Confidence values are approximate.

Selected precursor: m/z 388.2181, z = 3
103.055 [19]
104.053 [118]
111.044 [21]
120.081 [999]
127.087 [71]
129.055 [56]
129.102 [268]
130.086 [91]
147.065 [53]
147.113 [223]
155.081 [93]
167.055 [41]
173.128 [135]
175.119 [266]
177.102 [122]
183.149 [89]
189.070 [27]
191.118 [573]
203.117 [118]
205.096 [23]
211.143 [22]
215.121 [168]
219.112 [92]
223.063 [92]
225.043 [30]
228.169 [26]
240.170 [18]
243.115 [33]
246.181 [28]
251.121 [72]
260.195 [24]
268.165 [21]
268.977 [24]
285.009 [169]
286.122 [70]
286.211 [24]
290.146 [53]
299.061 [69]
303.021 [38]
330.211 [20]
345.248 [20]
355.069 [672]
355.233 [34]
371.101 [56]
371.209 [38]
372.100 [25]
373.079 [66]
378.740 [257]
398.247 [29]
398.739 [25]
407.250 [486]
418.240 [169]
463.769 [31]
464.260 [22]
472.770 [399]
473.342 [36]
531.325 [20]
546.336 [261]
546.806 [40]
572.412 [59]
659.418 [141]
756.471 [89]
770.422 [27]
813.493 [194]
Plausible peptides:
- AFMGPLKKDR	99%
Molecular formula: C52H87N15O13S; Intensity explained: 60%; Bond coverage: 8 of 9; Source protein: Large ribosomal subunit protein uL3 (RPL3, P39023); Position in protein: 387-396
Peak assignments: {"y1": 175.12, "y2": 290.15, "y3": 418.24, "y4": 546.34, "y5": 659.42, "y5++": 330.21, "y6": 756.47, "y6++": 378.74, "y7": 813.49, "y7++": 407.25, "y8++": 472.77, "b2": 219.11, "y7-H2O++": 398.25, "y7-NH3++": 398.74, "y8-H2O++": 463.77, "y8-NH3++": 464.26, "a2": 191.12, "int(GP-CO)": 127.09, "int(GP)": 155.08, "int(PL-CO)": 183.15, "int(MG)": 189.07, "int(PL)": 211.14, "int(GPL)": 268.17, "int(MGP)": 286.12, "imm M": 104.05, "imm F": 120.08}

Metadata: Derived from Homo sapiens. Proteolysis was carried out with trypsin. The instrument was Orbitrap Exploris 240, and the fragmentation method was HCD.